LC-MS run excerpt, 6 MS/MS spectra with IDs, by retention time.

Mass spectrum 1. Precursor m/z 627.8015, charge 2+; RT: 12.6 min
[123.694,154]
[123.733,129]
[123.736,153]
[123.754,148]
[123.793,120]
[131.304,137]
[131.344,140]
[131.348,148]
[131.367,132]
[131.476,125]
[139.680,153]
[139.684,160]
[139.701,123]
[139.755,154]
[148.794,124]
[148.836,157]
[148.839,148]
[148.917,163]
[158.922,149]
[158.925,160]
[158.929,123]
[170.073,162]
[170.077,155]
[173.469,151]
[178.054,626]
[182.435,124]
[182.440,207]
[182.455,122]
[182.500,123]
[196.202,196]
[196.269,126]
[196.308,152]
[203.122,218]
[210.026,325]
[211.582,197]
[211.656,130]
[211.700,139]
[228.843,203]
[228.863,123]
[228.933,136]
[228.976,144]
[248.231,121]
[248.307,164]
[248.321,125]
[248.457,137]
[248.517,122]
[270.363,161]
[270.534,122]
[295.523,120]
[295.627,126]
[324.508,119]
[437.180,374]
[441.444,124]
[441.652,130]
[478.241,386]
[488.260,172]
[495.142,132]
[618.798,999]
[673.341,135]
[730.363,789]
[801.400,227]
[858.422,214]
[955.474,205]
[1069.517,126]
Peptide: QGGGPGAGGQGAGAGR
Confidence: 90%
Theoretical neutral mass: 1253.5861 Da; Residues the ladder does not order: Q1-G2, G9-Q10, G11-R16
Fragment annotation:
ion	m/z
b6-NH3	437.18
y12^2+	478.24
y6	488.26
prec-H2O^2+	618.80
y8	673.34
y9	730.36
y10	801.40
y11	858.42
y12	955.47
y14	1069.52

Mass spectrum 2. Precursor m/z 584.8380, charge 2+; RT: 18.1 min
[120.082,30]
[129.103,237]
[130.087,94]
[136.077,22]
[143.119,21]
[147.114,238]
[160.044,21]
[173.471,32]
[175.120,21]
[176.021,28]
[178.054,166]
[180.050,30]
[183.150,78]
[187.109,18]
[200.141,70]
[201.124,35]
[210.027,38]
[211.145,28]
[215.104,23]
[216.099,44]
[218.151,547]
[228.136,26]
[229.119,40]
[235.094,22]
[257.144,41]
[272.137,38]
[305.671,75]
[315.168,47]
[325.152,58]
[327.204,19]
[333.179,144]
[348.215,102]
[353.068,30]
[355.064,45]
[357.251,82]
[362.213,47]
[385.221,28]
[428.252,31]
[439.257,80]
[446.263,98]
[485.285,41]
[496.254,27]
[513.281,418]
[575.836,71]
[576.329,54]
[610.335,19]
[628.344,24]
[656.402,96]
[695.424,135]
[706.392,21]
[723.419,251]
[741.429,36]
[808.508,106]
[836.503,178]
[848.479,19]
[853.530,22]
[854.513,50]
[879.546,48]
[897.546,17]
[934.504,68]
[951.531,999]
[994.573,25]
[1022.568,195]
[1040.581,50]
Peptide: RDIQPILDAK
Confidence: 99%
Theoretical neutral mass: 1167.6612 Da; Species: Kuenenia stuttgartiensis; Residues the ladder does not order: R1-D2
Fragment annotation:
ion	m/z
y1-H2O	129.10
y1-NH3	130.09
y1	147.11
int. PI-CO	183.15
y2-H2O	200.14
y2-NH3	201.12
int. PI	211.15
y2	218.15
int. DI	229.12
b2	272.14
b5^2+	305.67
y3-H2O	315.17
y3	333.18
b6^2+	362.21
b3	385.22
y4-H2O	428.25
int. PILD	439.26
y4	446.26
a4	485.29
b4-NH3	496.25
b4	513.28
prec-H2O^2+	575.84
prec-NH3^2+	576.33
b5	610.34
y6	656.40
a6	695.42
b6-NH3	706.39
b6	723.42
a7	808.51
b7	836.50
y8	897.55
b8-NH3	934.50
b8	951.53
a9	994.57
b9	1022.57

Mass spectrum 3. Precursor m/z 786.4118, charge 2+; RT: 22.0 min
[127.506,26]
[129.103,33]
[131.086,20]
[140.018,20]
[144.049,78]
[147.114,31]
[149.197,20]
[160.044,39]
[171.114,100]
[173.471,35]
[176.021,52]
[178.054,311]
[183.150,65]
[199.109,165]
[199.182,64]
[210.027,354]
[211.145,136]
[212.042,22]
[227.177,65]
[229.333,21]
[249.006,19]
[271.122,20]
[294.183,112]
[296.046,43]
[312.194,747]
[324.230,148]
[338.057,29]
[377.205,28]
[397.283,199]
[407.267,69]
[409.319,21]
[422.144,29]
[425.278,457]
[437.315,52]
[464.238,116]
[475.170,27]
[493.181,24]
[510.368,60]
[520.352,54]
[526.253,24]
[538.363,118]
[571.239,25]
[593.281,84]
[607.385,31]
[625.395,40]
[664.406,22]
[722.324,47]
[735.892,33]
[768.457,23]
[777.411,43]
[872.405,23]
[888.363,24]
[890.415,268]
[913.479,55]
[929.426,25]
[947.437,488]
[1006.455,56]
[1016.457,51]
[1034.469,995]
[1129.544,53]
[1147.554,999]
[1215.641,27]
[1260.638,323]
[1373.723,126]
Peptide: TPLIISGPAEESTEK
Confidence: 99%
Theoretical neutral mass: 1570.8090 Da; Species: Kuenenia stuttgartiensis; Residues the ladder does not order: P8-A9, T13-E14
Fragment annotation:
ion	m/z
y1-H2O	129.10
y1	147.11
a2	171.11
int. PL-CO	183.15
b2	199.11
int. LI-CO	199.18
int. PL	211.15
int. LI	227.18
b3-H2O	294.18
b3	312.19
int. PLI	324.23
y3	377.21
a4	397.28
b4-H2O	407.27
b4	425.28
int. PLII	437.32
y4	464.24
a5	510.37
b5-H2O	520.35
b5	538.36
y5	593.28
b6-H2O	607.39
b6	625.40
b7-H2O	664.41
y6	722.32
y14^2+	735.89
prec-H2O^2+	777.41
y8-H2O	872.41
y8	890.42
y9-H2O	929.43
y9	947.44
y10-H2O	1016.46
y10	1034.47
y11-H2O	1129.54
y11	1147.55
y12	1260.64
y13	1373.72

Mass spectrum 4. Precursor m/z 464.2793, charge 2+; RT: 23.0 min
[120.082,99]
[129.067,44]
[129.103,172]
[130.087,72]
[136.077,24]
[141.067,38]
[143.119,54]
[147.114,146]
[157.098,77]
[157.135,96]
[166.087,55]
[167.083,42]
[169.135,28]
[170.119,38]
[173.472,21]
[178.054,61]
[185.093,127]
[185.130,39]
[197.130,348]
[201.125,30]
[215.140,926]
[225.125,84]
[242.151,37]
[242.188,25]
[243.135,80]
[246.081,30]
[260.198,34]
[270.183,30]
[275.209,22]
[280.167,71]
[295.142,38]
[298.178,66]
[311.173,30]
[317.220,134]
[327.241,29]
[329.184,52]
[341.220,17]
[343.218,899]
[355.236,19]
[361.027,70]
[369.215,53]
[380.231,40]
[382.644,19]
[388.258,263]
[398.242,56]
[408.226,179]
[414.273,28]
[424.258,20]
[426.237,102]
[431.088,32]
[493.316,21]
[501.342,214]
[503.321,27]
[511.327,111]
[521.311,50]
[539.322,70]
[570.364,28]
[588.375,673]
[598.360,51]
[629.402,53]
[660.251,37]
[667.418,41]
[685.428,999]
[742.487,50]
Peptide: ELPSIAGIK
Confidence: 99%
Theoretical neutral mass: 926.5437 Da; Species: Kuenenia stuttgartiensis; Residues the ladder does not order: E1-L2
Fragment annotation:
ion	m/z
int. AG	129.07
y1-H2O	129.10
y1-NH3	130.09
y1	147.11
int. PS-CO	157.10
int. IA-CO	157.14
int. PS-H2O	167.08
int. PS	185.09
int. IA	185.13
int. SI	201.13
a2	215.14
b2-H2O	225.13
int. IAG	242.15
y2-H2O	242.19
b2	243.14
y2	260.20
int. LPS-H2O	280.17
int. LPS	298.18
y3	317.22
int. SIAG	329.18
y7^2+	343.22
int. IAGI	355.24
int. PSIA	369.22
y4	388.26
int. PSIAG	426.24
y5	501.34
int. PSIAGI	539.32
y6-H2O	570.36
y6	588.38
y7-H2O	667.42
y7	685.43

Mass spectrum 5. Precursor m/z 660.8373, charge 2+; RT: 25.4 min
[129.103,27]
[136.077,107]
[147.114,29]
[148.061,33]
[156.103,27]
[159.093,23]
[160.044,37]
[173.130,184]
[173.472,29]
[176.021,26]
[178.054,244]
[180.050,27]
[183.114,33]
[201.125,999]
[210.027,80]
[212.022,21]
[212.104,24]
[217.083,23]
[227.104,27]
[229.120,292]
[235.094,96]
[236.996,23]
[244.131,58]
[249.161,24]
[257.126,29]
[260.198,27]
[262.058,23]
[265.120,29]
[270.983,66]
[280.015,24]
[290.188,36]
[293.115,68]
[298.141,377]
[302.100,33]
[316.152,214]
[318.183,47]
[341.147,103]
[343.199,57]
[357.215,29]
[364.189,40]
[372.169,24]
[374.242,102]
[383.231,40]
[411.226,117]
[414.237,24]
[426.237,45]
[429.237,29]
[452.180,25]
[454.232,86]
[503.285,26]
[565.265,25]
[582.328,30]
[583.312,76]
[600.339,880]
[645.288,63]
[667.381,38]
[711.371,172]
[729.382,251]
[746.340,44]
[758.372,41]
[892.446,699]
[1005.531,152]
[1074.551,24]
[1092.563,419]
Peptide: DISLYEPENLK
Confidence: 99%
Theoretical neutral mass: 1319.6609 Da; Species: Kuenenia stuttgartiensis; Residues the ladder does not order: D1-I2
Fragment annotation:
ion	m/z
y1-H2O	129.10
imm Y	136.08
y1	147.11
a2	201.13
int. EP	227.10
b2	229.12
y2	260.20
int. YE-CO	265.12
int. YE	293.12
b3-H2O	298.14
b3	316.15
int. PEN	341.15
y3-NH3	357.22
int. SLY	364.19
y3	374.24
b4-H2O	411.23
b4	429.24
int. PENL	454.23
y4	503.29
y5-H2O	582.33
y5-NH3	583.31
y5	600.34
y6-H2O	711.37
y6	729.38
y7	892.45
y8	1005.53
y9-H2O	1074.55
y9	1092.56

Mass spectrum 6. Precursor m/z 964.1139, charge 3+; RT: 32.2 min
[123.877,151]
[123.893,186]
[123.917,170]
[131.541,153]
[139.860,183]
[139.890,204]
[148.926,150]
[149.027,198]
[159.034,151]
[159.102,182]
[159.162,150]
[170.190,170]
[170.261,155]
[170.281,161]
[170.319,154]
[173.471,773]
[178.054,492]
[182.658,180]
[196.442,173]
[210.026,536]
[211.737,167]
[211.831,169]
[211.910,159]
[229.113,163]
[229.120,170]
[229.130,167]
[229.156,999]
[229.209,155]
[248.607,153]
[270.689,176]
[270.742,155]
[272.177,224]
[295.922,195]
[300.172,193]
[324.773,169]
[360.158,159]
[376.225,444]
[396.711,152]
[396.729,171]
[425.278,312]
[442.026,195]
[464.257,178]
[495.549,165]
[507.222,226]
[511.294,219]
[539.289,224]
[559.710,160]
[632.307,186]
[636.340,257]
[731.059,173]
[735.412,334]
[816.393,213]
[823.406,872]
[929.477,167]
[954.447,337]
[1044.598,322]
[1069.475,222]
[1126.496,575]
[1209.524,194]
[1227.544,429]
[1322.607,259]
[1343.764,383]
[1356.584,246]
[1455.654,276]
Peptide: GFSSQPSPGYSNIIVETGDMPFDSMVK
Confidence: 90%
Theoretical neutral mass: 2889.3201 Da; Residues the ladder does not order: G1-Q5, P6-N12, P21-D23, S24-K27
Fragment annotation:
ion	m/z
y2-NH3	229.16
int. PFD	360.16
y4	464.26
b5	507.22
int. PGYSNI	632.31
y7	823.41
y8	954.45
y9	1069.48
y10	1126.50
b12	1209.52
y11	1227.54
b13	1322.61
y12	1356.58
y13	1455.65

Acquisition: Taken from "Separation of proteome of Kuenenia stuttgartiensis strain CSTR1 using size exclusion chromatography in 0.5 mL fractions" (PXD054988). The sample was taken from Candidatus Kuenenia stuttgartensis. The proteins were cleaved with trypsin. Fragmentation: HCD; instrument: Orbitrap Fusion.